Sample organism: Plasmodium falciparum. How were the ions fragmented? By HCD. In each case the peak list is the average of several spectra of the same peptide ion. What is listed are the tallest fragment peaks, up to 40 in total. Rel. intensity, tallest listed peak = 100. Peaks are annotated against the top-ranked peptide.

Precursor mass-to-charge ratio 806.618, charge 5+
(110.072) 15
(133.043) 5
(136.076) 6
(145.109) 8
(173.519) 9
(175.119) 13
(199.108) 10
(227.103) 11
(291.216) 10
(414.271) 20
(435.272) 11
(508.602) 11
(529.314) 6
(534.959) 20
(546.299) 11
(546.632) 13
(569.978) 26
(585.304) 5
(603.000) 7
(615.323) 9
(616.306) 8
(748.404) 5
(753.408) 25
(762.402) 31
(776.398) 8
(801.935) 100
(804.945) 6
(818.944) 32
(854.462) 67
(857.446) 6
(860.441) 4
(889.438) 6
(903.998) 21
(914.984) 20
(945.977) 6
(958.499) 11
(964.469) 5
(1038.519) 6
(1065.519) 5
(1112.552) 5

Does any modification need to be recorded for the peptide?
Yes. To report: an iTRAQ 4-plex tag on the N-terminus, carbamidomethylation on C17 and an iTRAQ 4-plex tag on K24.

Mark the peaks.
175.119 is y1+ +R, 435.272 is y3+ +FI, 776.398 is y6+ +PED, 964.469 is y8+ +ST, 1065.519 is y9+ +T, 753.408 is y12++ +PAK[iTRAQ4plex], 801.935 is y13++ +P, 534.959 is y13+++, 914.984 is y15++ +PE, 958.499 is y16++ +S, 1038.519 is y17++ +C[Carbamidomethyl], 529.314 is b4+, 762.402 is b12++, 508.602 is b12+++, 818.944 is b13++ +L, 546.299 is b13+++, 854.462 is b14++ +A, 569.978 is b14+++, 903.998 is b15++ +V, 603.000 is b15+++, 857.446 is y14-H2O++, 199.108 is internal-TP, 227.103 is internal-PE, 110.072 is imm. H, 133.043 is imm. C(cam), 145.109 is tag ion, 546.632 is b13+++ isotope

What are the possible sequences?
[iTRAQ4plex]-ALEATTEHIRQELAVFC[Carbamidomethyl]SPEPPAK[iTRAQ4plex]TSTPEDFIR (almost certain)

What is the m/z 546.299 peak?
You are looking at b13+++ at m/z 546.299, which corresponds to the first 13 residues (ALEATTEHIRQEL), charge 3+.

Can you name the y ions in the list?
y1, y3, y6, y8, y9, y12, y13, y15, y16 and y17.

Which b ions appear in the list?
b4, b12, b13, b14 and b15.